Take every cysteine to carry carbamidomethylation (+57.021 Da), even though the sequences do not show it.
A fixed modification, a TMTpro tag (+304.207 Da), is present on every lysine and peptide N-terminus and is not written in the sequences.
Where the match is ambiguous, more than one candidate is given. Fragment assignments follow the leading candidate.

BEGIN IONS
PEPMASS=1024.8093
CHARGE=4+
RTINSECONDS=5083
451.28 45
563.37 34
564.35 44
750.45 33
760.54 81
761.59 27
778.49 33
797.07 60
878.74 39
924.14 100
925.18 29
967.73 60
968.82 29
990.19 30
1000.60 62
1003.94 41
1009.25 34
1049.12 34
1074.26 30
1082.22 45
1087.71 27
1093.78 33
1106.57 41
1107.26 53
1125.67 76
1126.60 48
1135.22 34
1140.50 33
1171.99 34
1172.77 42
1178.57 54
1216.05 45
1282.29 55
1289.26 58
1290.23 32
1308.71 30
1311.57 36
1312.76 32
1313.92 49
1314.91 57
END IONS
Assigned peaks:
* 451.28 = y(1) +K
* 564.35 = y(2) +I
* 778.49 = y(4) +TL
* 1087.71 = y(7) +PLV
* 967.73 = y(12)++
* 1106.57 = y(14)++ +DY
* 563.37 = b(7)++
* 1311.57 = b(9) +VS
* 797.07 = b(12)++ +PIA
* 878.74 = b(13)++ +Y
* 1000.60 = b(15)++ +ED
* 1082.22 = b(16)++ +Y
* 1289.26 = b(20)++
* 1003.94 = b(21)+++ +K
* 1074.26 = b(23)+++ +PL
* 1178.57 = b(26)+++ +VTL
* 1216.05 = b(27)+++ +I
* 1125.67 = b(17)++ or b(7)
* 1312.76 = b(9) M+1
Best match: SRPAMYDVSPIAYEDYSPDDKPLVTLIK
Chance of being right: 0.99
PTMs: only the fixed ones
Elemental formula: C168[13C]21H298N36[15N]6O55S
Monoisotopic mass: 4095.2060 Da
Precursor mass error: +0.5 ppm
Matched intensity: 49%
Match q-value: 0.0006
Source protein: Delta and Notch-like epidermal growth factor-related receptor (DNER, Q8NFT8)
Taxon: Homo sapiens
Observed mass: 4095.208 Da

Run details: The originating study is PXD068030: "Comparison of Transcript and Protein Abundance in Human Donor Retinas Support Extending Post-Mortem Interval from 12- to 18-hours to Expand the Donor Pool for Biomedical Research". Origin (species): Homo sapiens. Conditions of this sample: material: retina (macular punch inferior to fovea); mixed in multiplex: post-mortem interval 12 h and 18 h, 7 donors; fraction: high pH fraction 31% acetonitrile. The proteins were cleaved with trypsin. Data were collected with CID fragmentation on Orbitrap Eclipse. MS2 resolution: low (0.5 m/z tolerance).